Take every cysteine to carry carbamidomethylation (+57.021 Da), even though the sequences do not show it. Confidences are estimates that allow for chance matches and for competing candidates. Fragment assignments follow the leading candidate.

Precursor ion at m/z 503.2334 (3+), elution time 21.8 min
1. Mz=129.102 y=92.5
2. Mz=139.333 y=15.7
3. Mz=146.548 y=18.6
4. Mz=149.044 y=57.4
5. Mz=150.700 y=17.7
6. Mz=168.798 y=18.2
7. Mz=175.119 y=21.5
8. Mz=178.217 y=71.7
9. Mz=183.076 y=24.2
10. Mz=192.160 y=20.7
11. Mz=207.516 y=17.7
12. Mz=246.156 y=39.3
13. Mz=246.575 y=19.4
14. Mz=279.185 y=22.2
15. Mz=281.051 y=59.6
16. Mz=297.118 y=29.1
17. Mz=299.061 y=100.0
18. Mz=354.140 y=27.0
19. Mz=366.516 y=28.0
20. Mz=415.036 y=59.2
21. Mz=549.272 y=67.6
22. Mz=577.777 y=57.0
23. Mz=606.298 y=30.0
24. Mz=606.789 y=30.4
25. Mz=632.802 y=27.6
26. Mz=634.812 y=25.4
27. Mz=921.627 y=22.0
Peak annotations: 175.119 y1 +R, 246.156 y2 +A, 549.272 y10++, 577.777 y11++ +G, 606.298 y12++ +G, 634.812 y13++ +G, 183.076 b2 +[Glu->pyro-Glu]-EA, 297.118 b4 +GG, 354.140 b5 +G
Hits:
  [Glu->pyro-Glu]-EAGGGGPDRGPEAEAR (confidence 0.40)

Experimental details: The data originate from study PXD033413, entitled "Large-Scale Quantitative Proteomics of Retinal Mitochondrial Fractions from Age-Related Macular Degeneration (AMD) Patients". The material is from Homo sapiens. Recorded for this sample: material: retinal pigment epithelium, organelle-enriched fraction; clinical group: early AMD (Minnesota Grading System stage 2). Protease for the digest: trypsin. Data were collected on Orbitrap Fusion Lumos.